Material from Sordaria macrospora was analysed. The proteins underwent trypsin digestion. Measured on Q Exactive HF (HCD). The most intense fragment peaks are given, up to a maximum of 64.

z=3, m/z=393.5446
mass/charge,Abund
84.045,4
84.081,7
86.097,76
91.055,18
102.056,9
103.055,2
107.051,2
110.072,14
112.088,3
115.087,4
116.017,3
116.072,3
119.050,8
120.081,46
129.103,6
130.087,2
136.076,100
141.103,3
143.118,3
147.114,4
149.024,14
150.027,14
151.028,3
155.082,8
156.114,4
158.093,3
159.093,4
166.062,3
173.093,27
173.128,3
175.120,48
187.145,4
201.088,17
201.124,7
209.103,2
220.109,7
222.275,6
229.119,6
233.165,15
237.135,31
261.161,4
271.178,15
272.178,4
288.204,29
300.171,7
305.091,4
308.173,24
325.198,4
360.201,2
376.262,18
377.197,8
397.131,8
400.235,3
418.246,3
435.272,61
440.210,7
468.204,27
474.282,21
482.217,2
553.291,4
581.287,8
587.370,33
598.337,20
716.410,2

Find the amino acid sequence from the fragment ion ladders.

Precursor m/z 393.5446 at 3+ works out to 1177.612 Da neutral mass.

Beginning at water plus a proton (19.018), read the y ions from the C-terminus:
y1 175.120: +156.102 = R
y2 288.204: +113.084 = L/I
y3 435.272: +147.068 = F
y4 598.337: +163.065 = Y
From the last y ion up to MH+: 580.28 = an unassigned stretch

Stepping through the b ions from the N-terminus, beginning from a proton (1.007):
b2 237.135: +236.128 = possibly H + V (order not shown)
b3 308.173: +71.038 = A
b4 468.204: +160.031 = C(+57.02)
b5 581.287: +113.083 = L/I

What the steps support is [gap 236.128]AC(+57.02)LYFLR; they leave the rest open. L is written for L/I.

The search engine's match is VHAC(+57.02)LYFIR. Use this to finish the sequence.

236.128: VH, 236.127 by calculation
Whole peptide: calculated 1177.607 Da, measured 1177.612.

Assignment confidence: very strong, 99%
What each peak is: imm(L/I) at 86.097; imm(H) at 110.072; imm(R-NH3) at 112.088; imm(F) at 120.081; imm(Y) at 136.076; y1-NH3 at 158.093; y1 at 175.120; internal HA at 209.103; internal FI-CO at 233.165; b2 at 237.135; internal FI at 261.161; y2-NH3 at 271.178; y2 at 288.204; b3 at 308.173; y3-NH3 at 418.246; y3 at 435.272; a4 at 440.210; b4 at 468.204; internal HAC(+57.02)L at 482.217; a5 at 553.291; b5 at 581.287; y4 at 598.337